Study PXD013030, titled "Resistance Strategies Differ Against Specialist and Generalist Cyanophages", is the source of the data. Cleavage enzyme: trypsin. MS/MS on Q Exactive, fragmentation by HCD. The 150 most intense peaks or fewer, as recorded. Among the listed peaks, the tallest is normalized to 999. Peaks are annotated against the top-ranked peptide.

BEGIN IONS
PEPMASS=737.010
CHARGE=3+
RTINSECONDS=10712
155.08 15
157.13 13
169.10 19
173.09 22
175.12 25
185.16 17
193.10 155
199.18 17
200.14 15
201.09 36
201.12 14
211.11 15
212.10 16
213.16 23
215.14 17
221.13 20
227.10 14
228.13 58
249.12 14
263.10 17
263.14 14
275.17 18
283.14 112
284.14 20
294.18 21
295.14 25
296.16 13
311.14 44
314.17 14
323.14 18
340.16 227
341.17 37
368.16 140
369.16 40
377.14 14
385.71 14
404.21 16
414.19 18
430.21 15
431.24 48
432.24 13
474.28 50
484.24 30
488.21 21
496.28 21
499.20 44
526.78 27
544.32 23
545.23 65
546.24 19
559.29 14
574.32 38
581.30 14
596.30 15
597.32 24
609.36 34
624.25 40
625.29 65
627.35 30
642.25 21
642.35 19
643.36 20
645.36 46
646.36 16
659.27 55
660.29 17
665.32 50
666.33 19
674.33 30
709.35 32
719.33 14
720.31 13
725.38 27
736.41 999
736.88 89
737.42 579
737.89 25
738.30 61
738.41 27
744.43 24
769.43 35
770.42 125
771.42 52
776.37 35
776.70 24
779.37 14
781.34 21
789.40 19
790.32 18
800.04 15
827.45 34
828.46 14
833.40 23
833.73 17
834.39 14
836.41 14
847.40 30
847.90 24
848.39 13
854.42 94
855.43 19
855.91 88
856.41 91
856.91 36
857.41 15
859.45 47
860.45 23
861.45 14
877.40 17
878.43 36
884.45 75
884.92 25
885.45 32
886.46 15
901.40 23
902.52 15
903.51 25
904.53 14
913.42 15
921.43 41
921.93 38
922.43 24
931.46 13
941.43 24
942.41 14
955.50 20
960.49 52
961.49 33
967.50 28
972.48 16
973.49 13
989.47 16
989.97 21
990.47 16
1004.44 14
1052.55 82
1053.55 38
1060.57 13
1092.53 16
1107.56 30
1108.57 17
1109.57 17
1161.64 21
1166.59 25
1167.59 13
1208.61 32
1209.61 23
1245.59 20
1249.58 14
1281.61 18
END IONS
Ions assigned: 193.10 is a1, 283.14 is PGQ internal, 284.14 is PGQ internal iso1, 294.18 is y2, 340.16 is a2, 341.17 is a2 iso1, 368.16 is b2, 369.16 is b2 iso1, 377.14 is FDN internal, 385.71 is y6²⁺, 430.21 is PGQF internal, 431.24 is y3, 432.24 is y3 iso1, 499.20 is b3, 526.78 is y9²⁺, 544.32 is y4, 545.23 is PGQFD internal, 546.24 is PGQFD internal iso1, 659.27 is PGQFDN internal, 770.42 is y6, 771.42 is y6 iso1, 781.34 is b6, 847.40 is y15-NH3²⁺, 847.90 is y15-NH3²⁺ iso1, 855.91 is y15²⁺, 856.41 is y15²⁺ iso1, 856.91 is y15²⁺ iso2, 857.41 is y15²⁺ iso3, 884.45 is y7, 885.45 is y7 iso1, 886.46 is y7 iso2, 921.43 is y16²⁺, 921.93 is y16²⁺ iso1, 922.43 is y16²⁺ iso2, 955.50 is y8, 1052.55 is y9, 1053.55 is y9 iso1, 1166.59 is y10, 1167.59 is y10 iso1, 1281.61 is y11
Top hit: [+57.0215]-YFMPGQFDNPANPEIHFK
Confidence: likely
Next best: nothing close
Measured neutral mass: 2208.008 Da